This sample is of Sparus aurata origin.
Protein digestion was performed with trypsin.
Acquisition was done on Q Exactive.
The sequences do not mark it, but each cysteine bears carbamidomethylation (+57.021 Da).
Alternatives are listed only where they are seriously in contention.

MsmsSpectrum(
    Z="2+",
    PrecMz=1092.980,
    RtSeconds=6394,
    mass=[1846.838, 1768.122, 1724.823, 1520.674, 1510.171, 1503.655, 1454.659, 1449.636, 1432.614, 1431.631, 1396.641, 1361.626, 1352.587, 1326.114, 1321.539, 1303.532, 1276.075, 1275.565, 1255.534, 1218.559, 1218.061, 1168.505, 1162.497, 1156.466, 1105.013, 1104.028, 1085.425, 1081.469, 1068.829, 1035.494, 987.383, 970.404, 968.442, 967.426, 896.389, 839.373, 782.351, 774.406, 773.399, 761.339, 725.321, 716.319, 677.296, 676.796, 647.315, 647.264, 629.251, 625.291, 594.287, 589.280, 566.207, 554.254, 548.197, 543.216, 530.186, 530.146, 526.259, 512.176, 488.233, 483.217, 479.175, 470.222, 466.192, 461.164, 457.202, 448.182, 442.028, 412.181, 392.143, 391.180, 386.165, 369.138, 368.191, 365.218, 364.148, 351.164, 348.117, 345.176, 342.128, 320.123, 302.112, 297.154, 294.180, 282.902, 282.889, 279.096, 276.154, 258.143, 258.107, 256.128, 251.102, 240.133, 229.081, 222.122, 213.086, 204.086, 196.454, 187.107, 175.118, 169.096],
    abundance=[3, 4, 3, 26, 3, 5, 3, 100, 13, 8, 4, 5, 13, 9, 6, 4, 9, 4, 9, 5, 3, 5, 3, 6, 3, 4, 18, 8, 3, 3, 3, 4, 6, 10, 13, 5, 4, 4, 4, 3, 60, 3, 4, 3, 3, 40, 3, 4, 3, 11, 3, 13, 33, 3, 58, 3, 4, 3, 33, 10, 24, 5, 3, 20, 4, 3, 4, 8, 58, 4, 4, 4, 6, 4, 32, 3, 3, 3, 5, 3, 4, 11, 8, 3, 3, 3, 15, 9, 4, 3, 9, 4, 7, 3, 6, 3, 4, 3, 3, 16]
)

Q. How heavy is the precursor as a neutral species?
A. 2183.945 Da, i.e. (m/z − 1.00728) × 2.

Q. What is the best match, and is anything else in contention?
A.
1) [Acetyl]-ADYSSVAPPSSNAGGGMNDAFK - very high, 99%

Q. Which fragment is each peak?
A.
1449.64	y15
725.32	y6
392.14	b3
647.26	b6-H2O
548.20	b5-H2O
364.15	a3
1520.67	y16
479.18	b4
461.16	b4-H2O
169.10	int AP
896.39	y9
1432.61	y15-NH3
554.25	int PPSSNA
1352.59	y14
483.22	int PPSSN
967.43	y10
1255.53	y13
251.10	int YS
258.14	int SVA
294.18	y2
1431.63	y15-H2O
1081.47	y11
229.08	b2
1168.51	y12
1503.66	y16-NH3
839.37	y8
677.30	y14 2+ isotope
782.35	y7
240.13	int SVA-H2O
365.22	y3
457.20	int PSSNA
386.17	int PSSN
279.10	int DY
676.80	y14 2+
594.29	y5
566.21	b5
187.11	int SV
716.32	y15-H2O 2+
448.18	int NDAF
345.18	int SSVA

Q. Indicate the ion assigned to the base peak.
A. m/z 1449.636 = y15; the last 15 residues (PPSSNAGGGMNDAFK), charge 1+.

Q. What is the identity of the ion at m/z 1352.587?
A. What appears at m/z 1352.587 is y14, namely the last 14 residues (PSSNAGGGMNDAFK), charge 1+.